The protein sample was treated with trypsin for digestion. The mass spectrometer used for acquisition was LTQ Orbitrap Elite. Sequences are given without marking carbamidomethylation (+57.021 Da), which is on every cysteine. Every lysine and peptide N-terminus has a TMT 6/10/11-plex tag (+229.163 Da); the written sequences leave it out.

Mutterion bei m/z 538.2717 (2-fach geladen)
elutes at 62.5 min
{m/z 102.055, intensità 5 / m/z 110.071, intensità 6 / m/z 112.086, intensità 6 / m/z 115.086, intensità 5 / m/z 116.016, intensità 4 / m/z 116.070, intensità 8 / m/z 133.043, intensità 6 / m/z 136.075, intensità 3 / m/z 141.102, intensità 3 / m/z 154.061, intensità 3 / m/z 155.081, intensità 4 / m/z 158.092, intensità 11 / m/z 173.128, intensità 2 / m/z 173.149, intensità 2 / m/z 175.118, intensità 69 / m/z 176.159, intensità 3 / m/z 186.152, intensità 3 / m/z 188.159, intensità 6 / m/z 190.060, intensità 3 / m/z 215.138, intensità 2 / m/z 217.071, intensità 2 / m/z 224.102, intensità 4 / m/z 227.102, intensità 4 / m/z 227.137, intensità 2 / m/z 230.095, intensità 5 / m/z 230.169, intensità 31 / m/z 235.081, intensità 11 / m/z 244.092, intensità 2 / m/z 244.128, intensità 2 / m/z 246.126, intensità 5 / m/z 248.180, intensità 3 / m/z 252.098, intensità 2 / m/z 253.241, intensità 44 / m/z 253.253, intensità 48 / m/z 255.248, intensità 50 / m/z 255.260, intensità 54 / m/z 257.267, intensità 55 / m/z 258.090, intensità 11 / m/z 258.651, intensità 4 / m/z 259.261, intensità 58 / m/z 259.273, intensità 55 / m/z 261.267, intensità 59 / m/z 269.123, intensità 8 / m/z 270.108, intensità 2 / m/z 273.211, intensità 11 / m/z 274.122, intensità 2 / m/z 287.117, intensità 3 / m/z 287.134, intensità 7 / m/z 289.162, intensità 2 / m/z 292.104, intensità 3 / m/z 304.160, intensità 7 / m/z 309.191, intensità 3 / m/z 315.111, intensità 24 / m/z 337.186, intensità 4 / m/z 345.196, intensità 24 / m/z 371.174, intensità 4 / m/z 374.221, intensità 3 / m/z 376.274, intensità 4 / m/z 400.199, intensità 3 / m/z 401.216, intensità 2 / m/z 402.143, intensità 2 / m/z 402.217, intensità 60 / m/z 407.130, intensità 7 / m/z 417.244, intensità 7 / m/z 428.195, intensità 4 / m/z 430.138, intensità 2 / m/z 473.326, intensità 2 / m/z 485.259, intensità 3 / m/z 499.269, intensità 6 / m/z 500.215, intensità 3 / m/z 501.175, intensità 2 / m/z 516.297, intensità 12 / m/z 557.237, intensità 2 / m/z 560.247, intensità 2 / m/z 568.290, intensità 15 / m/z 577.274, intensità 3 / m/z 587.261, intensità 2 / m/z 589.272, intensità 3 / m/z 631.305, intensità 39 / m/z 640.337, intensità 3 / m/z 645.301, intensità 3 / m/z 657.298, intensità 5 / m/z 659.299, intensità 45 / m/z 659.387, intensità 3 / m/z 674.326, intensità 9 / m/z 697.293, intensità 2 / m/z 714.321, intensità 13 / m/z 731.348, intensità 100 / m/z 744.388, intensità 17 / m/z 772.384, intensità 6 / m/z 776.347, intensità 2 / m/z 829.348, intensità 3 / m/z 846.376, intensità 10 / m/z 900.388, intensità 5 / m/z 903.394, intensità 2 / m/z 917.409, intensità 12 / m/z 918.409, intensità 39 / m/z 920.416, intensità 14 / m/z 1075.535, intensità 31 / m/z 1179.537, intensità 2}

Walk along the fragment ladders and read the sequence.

With a charge of 2+, the precursor at m/z 538.2717 amounts to 1074.529 Da as a neutral molecule.

y series, reading in from the C-terminus, initial value water plus a proton (19.018):
y1 175.118: +156.100 = R
y2 304.160: +129.042 = E
y3 417.244: +113.084 = L/I
y4 577.274: +160.030 = C(+57.02)
y5 674.326: +97.052 = P
y6 731.348: +57.022 = G
Interval from the last y ion to the full peptide (MH+): 344.19 = D with the terminal +229.16

Start at 1.007 (a proton) and follow the b series from the N-terminus:
b1 345.196: +344.189 = D with the terminal +229.16
b2 402.217: +57.021 = G
b3 499.269: +97.052 = P
b4 659.299: +160.030 = C(+57.02)
b5 772.384: +113.085 = L/I
From: last b ion; to: whole peptide (MH+ - H2O); difference: 285.14 = a gap (could be E + R, or V + W, in either order)

The spectrum matches DGPCIER, whose calculated mass is 1074.533 Da. The ladders do not distinguish L from I.

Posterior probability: 0.99
Ion assignments: 102.055 is imm E; 112.086 is imm R-NH3; 133.043 is imm C(cam); 158.092 is y1-NH3; 175.118 is y1; 230.169 is intact tag; 287.134 is y2-NH3; 304.160 is y2; 315.111 is GPC internal; 345.196 is b1; 371.174 is PCI internal; 374.221 is a2; 402.217 is b2; 417.244 is y3; 428.195 is GPCI internal; 499.269 is b3; 500.215 is PCIE internal; 560.247 is y4-NH3; 577.274 is y4; 631.305 is a4; 657.298 is y5-NH3; 659.299 is b4; 674.326 is y5; 714.321 is y6-NH3; 731.348 is y6; 744.388 is a5; 772.384 is b5; 1075.535 is prec